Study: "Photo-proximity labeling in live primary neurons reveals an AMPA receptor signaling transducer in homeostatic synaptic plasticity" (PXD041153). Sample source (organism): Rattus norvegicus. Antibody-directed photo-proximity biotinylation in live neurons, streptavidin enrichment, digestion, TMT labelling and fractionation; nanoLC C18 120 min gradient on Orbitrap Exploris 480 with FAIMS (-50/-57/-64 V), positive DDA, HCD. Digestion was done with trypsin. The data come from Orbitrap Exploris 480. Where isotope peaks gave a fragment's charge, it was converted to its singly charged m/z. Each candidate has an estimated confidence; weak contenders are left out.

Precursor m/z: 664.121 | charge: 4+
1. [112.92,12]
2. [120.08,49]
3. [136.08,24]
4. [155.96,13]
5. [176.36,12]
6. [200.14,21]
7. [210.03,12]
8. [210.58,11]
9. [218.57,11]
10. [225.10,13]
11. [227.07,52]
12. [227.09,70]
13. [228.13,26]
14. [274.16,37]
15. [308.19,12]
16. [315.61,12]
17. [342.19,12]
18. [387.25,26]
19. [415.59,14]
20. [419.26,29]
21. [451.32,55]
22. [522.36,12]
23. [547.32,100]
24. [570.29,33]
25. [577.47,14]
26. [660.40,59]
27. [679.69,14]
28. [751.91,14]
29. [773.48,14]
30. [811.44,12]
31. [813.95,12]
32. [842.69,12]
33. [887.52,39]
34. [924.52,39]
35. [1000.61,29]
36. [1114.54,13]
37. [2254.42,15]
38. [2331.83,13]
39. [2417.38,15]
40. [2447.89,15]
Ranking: none found